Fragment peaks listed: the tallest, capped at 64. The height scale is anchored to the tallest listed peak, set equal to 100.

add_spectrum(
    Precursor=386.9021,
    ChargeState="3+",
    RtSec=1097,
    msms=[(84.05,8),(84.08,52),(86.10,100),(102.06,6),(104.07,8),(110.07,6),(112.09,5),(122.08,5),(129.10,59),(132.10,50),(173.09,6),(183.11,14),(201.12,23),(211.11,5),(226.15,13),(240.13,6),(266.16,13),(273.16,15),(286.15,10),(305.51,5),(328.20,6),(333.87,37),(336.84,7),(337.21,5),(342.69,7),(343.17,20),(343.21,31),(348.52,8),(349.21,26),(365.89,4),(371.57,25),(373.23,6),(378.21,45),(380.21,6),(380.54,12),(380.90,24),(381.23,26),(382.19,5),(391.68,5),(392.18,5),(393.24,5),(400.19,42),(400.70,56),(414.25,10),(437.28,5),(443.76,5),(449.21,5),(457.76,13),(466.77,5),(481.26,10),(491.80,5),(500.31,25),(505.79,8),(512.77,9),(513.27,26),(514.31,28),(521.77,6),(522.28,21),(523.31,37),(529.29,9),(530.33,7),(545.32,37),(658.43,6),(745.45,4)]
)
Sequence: REKSKRELL
Confidence in the match: near certain, 99%
Modifications: none; Molecular formula: C49H91N17O15; Calculated mass: 1157.6881 Da; Error: -3.1 ppm; Intensity explained: 34%; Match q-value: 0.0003; Organism: Homo sapiens; Measured neutral mass: 1157.684 Da; Residues whose order the peaks leave open: R1-E2
Peak assignments:
| m/z | ion |
|---|---|
| 84.05 | imm(E-18) |
| 84.08 | imm(K-17) |
| 86.10 | imm(L/I) |
| 102.06 | imm(E) |
| 112.09 | imm(R-17) |
| 132.10 | y1 |
| 286.15 | b2 |
| 373.23 | y6^2+ |
| 380.90 | precursor-18^3+ |
| 381.23 | precursor-17^3+ |
| 393.24 | b6^2+ |
| 414.25 | b3 |
| 437.28 | y7^2+ |
| 457.76 | b7^2+ |
| 505.79 | b8-17^2+ |
| 514.31 | b8^2+ |
| 530.33 | y4 |
| 658.43 | y5 |
| 745.45 | y6 |

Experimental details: Sample from Homo sapiens. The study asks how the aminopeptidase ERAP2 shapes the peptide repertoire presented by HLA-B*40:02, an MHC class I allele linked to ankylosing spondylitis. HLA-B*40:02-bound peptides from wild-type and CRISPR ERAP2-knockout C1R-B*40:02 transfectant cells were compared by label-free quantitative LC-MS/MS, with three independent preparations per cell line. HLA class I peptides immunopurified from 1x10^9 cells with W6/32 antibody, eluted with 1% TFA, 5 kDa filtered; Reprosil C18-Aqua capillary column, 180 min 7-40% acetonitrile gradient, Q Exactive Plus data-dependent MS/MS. Sample details: strain: HMy2.C1R transfected with HLA-B*40:02; material: B lymphoblastoid cells; extract: HLA class I-bound peptides (W6/32 immunoaffinity, acid elution). No enzymatic digestion preceded the measurement of these peptides. Fragmentation was carried out by HCD.